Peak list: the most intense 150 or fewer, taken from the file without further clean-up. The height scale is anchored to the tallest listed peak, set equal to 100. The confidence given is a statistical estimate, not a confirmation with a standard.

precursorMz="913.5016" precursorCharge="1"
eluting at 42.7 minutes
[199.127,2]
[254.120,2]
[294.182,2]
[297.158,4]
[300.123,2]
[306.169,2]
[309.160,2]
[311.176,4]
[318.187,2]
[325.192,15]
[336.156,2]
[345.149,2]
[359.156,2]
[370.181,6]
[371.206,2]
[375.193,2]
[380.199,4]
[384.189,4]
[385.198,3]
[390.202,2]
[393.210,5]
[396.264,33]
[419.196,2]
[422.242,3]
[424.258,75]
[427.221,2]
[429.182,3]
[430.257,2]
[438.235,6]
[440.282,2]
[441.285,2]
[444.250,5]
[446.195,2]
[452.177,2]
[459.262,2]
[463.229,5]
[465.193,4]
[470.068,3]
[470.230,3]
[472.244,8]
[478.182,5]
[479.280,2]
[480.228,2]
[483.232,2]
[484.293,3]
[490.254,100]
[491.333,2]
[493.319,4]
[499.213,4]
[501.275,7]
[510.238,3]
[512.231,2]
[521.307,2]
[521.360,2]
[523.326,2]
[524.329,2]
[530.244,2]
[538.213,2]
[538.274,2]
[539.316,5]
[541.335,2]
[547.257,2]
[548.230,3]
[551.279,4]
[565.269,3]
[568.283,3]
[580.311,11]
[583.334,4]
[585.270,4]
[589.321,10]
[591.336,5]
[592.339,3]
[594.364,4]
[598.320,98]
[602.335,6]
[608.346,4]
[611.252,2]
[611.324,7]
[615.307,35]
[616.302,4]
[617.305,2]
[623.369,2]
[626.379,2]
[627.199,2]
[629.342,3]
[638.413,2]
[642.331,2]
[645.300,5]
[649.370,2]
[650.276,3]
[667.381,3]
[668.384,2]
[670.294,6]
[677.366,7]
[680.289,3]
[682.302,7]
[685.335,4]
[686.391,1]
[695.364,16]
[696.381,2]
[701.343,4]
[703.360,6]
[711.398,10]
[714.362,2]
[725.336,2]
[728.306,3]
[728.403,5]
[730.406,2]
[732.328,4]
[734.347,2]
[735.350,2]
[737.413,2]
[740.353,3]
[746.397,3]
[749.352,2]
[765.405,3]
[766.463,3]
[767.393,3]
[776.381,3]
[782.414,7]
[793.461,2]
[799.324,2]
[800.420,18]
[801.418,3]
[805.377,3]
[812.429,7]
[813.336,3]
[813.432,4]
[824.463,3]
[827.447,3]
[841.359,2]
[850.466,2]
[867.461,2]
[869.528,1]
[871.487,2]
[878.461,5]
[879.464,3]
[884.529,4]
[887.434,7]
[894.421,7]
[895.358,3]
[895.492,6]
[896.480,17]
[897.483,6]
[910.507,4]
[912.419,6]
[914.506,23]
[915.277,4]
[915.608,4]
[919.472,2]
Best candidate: LPNVPSSSL (high)
Elemental formula: C40H68N10O14
Error: +2.9 ppm
Cleavages seen: 8 of 8
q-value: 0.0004
From protein: Charged multivesicular body protein 4c (CHMP4C, Q96CF2)
Protein's organism: Homo sapiens
Labelled peaks:
* 306.169 = y3
* 311.176 = PNV internal
* 325.192 = b3
* 359.156 = PSSS internal
* 375.193 = y4-H2O
* 393.210 = y4
* 396.264 = a4
* 424.258 = b4
* 472.244 = y5-H2O
* 490.254 = y5
* 493.319 = a5
* 521.307 = b5
* 589.321 = y6
* 608.346 = b6
* 667.381 = a7
* 668.384 = a7 iso1
* 677.366 = b7-H2O
* 695.364 = b7
* 703.360 = y7
* 765.405 = b8-NH3
* 782.414 = b8
* 800.420 = y8
* 801.418 = y8 iso1
* 895.492 = p-H2O
* 896.480 = p-NH3
* 897.483 = p-NH3 iso1

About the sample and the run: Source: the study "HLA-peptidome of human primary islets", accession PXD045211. In terms of species, the sample is from Homo sapiens. Take into account that no protease digestion was applied to these peptides. The instrument was timsTOF SCP.